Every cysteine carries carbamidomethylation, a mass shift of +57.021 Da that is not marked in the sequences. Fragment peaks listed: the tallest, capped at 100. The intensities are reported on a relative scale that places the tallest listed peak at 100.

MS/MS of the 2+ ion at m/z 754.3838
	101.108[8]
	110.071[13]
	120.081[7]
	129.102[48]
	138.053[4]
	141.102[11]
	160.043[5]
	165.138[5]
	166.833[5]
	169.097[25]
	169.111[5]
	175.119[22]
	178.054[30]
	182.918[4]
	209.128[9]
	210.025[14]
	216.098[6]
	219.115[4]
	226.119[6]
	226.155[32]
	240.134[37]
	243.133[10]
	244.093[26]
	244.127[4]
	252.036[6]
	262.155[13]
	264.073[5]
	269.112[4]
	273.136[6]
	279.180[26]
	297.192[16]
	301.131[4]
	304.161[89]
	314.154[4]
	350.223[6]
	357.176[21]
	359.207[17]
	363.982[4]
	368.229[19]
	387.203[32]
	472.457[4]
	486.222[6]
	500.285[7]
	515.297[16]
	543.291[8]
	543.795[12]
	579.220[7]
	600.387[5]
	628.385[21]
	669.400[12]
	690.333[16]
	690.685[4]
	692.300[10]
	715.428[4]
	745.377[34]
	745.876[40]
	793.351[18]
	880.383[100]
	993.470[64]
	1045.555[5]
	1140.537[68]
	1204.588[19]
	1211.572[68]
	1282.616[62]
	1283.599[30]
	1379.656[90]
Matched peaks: 175.119 y1 +R, 304.161 y2 +E, 579.220 y4 +CD, 692.300 y5 +I, 793.351 y6 +T, 880.383 y7 +S, 993.470 y8 +I, 1140.537 y9 +F, 1211.572 y10 +A, 1282.616 y11 +A, 1379.656 y12 +P, 690.333 y12^2, 226.155 b2 +KP, 297.192 b3 +A, 368.229 b4 +A, 515.297 b5 +F, 628.385 b6 +I, 1204.588 b11, 209.128 b2-17, 279.180 b3-18, 350.223 b4-18, 101.108 a1, 600.387 a6, 745.377 p-18^2, 745.876 p-17^2, 141.102 internal PA-28, 169.097 internal PA, 240.134 internal PAA, 387.203 internal PAAF, 500.285 internal PAAFI, 120.081 Imm-F
Rank 1: KPAAFISTICDER [confident]
Monoisotopic mass: 1506.7501 Da
Backbone bonds with an ion: 11 of 12
Order not fixed by the main ion series: C10-D11

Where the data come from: Digested with trypsin. The instrument was Q Exactive, and the fragmentation method was HCD.